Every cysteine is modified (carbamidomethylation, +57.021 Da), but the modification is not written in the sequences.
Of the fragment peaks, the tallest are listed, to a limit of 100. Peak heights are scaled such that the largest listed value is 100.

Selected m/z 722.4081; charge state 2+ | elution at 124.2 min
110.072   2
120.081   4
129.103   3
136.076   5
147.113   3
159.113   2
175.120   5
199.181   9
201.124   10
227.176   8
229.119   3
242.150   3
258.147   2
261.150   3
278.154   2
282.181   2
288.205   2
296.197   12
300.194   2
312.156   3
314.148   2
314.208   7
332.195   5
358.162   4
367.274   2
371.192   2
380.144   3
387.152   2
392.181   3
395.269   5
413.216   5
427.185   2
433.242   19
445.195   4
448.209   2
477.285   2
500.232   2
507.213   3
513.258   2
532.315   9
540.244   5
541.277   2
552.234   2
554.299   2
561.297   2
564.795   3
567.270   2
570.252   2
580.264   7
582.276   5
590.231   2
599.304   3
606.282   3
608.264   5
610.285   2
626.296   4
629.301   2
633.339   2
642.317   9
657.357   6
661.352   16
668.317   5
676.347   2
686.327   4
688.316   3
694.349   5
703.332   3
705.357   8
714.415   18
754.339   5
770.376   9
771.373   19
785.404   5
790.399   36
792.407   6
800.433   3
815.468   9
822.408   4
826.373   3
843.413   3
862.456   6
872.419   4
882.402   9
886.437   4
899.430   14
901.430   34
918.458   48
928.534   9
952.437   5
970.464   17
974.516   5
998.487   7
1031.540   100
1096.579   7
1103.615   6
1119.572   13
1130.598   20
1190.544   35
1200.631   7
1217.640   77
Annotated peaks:
m/z 147.11: y1
m/z 332.20: y3
m/z 433.24: y4
m/z 532.32: y5
m/z 661.35: y6
m/z 790.40: y7
m/z 918.46: y8
m/z 1031.54: y9
m/z 1130.60: y10
m/z 1217.64: y11
m/z 227.18: b2
m/z 314.21: b3
m/z 129.10: y1-H2O
m/z 258.15: y2-NH3
m/z 901.43: y8-NH3
m/z 657.36: y12-NH3^2
m/z 296.20: b3-H2O
m/z 395.27: b4-H2O
m/z 199.18: a2
m/z 201.12: internal LS
m/z 229.12: internal EV
m/z 242.15: internal LQ
m/z 282.18: internal LSV-H2O
m/z 300.19: internal LSV
m/z 358.16: internal EEV
m/z 371.19: internal LQE
m/z 387.15: internal QEE
Call: LLSVLQEEVTGQK
Estimated probability: 99%
Elemental formula: C63H110N16O22
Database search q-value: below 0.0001
Order not fixed by the main ion series: G11-Q12
Apparently also in the isolation window: NAQAIEDMVGYAQETQHEK/3 at m/z 721.34, with b3 314.15, y3 413.22, y4 541.28, y7 899.43, y8 970.46, y10 1190.54

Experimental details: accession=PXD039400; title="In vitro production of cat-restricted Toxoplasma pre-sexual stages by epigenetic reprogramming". Species listed for the study: Homo sapiens and Toxoplasma gondii RH. Recorded for this sample: strain: RH AP2XII-1 mAID / AP2XI-2 mAID; material: infected human foreskin fibroblast cells; genotype: AP2XII-1 and AP2XI-2 conditional double knockdown (auxin-inducible degron); treatment: indole-3-acetic acid (AP2 depletion); time: 48 h; medium: DMEM with 10% fetal bovine serum. The proteins underwent trypsin digestion. MS/MS acquired on Q Exactive HF.